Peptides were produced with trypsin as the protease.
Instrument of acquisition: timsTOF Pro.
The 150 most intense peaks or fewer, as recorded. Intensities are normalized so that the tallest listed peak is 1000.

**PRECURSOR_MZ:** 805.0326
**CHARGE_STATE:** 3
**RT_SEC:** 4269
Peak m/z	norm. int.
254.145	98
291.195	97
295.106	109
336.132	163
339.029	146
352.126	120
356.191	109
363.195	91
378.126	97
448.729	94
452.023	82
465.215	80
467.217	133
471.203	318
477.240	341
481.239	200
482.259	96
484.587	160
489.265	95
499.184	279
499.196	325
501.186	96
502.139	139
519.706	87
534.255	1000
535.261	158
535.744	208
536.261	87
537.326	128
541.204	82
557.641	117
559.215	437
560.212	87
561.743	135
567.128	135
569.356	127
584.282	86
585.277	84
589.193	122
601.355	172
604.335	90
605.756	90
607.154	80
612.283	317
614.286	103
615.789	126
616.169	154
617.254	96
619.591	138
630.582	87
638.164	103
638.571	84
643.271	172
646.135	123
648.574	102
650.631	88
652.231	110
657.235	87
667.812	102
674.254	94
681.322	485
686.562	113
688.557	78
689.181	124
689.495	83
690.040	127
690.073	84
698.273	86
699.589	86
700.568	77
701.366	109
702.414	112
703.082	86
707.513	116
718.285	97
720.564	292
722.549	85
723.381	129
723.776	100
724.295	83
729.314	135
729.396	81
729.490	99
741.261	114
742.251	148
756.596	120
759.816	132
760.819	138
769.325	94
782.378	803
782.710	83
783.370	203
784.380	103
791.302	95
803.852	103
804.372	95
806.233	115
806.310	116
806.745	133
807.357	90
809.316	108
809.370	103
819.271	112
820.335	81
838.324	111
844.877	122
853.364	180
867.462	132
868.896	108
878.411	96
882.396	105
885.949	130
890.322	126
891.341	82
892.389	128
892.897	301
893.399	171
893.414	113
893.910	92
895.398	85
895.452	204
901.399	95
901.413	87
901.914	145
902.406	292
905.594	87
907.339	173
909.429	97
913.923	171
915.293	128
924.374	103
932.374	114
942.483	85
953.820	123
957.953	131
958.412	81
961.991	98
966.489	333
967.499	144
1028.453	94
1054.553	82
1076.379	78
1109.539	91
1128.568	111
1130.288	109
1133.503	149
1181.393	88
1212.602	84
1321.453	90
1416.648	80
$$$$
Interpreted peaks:
363.20,y3
477.24,y4
534.26,y5
681.32,y6
782.38,y7
895.45,y8
966.49,y9
809.37,y14²⁺
901.40,y16²⁺
957.95,y17²⁺
295.11,b2
352.13,b3
499.20,b4
612.28,b5
878.41,y8-NH3
892.39,y16-H2O²⁺
892.90,y16-NH3²⁺
471.20,a4
584.28,a5
336.13,internal-MGF
559.22,internal-PSMQD
535.26,y5+i
536.26,y5+2i
893.40,y16-NH3²⁺+i
967.50,y9+i
Proposed sequence: YMGFIPSMQDNYALTFGNSTR (very strong)
Chemical formula: C107H157N27O33S2 | Calculated mass: 2412.0879 Da | Precursor mass error: -4.9 ppm | Cleavages seen: 12 of 20 | Observed mass: 2412.076 Da | Residues whose order the peaks leave open: Y1-M2, P6-S7, M8-Y12, S19-R21